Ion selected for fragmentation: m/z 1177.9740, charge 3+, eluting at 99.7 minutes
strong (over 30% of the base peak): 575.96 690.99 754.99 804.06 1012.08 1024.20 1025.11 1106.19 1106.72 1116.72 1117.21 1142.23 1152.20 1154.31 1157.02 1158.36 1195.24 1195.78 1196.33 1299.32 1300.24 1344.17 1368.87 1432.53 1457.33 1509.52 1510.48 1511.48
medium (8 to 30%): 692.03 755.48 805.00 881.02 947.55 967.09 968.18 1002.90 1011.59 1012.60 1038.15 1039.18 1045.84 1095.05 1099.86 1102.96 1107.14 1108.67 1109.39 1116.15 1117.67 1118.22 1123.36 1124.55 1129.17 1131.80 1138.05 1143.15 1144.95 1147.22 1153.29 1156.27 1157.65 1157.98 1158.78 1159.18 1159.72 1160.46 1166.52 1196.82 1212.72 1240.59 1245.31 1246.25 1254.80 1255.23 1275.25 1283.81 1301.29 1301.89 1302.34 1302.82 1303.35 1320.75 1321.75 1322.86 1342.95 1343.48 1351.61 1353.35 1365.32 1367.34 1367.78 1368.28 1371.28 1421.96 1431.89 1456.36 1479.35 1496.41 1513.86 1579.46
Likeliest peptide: WELLQQMNVGTRPINLEPIFQGYIDSLK[+229.1629]
Probability correct: 99%
Molecular formula: C159[13C]4H256N39[15N]O45S
Theoretical neutral mass: 3530.8799 Da
Share of listed intensity explained: 38%
Precursor neutral mass: 3530.900 Da
Annotation:
575.96 y3
690.99 y4
804.06 y5
967.09 y6
1024.20 y7
1152.20 y8
1299.32 y9
1509.52 y11
1038.15 y16(2+)
1195.78 y19(2+)
1302.34 y21(2+)
1367.34 y22(2+)
1431.89 y23(2+)
1142.23 b9
1456.36 b12
1012.08 b17(2+)
1117.21 b19(2+)
1254.80 b21(2+)
1245.31 y20(2+) or b21-H2O(2+)
692.03 y4+i
805.00 y5+i
968.18 y6+i
1025.11 y7+i
1143.15 b9+i
1153.29 y8+i
1457.33 b12+i
1510.48 y11+i

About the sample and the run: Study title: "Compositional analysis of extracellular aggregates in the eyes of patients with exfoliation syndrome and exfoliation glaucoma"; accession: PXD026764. The specimen is from Homo sapiens. Experimental condition: material: lens capsule; fraction: 35% acetonitrile elution step. Proteolytic enzyme: trypsin. Fragmentation by CID; spectra measured on Orbitrap Fusion. The fragment scans are low resolution (about ±0.5 m/z).